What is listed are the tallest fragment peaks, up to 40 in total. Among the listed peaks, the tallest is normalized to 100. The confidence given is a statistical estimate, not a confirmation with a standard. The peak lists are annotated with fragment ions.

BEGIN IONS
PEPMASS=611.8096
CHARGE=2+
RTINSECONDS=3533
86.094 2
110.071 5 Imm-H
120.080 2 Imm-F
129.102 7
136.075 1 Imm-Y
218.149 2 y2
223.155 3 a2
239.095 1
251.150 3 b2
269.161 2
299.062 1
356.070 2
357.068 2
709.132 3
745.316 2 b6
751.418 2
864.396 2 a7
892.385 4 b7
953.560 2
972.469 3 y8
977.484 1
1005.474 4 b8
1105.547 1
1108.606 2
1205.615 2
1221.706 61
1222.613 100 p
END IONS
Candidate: HLDSYEFLKA (0.90)
PTMs: none; Monoisotopic mass: 1221.6030 Da; Precursor error: +1.4 ppm; Backbone bonds with an ion: 4 of 9; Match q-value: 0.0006; Species: Homo sapiens; Observed mass: 1221.605 Da

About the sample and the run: Sample source (organism): Homo sapiens. Recorded for this sample: run type: fraction series; strain: SK-N-MC expressing HLA-A*02:01; material: cells; health: Ewing sarcoma; treatment: untreated; extract: HLA class I peptides (bb7.2 immunoprecipitation); fraction: 2. Protease: none. Analysis was carried out on Orbitrap Fusion.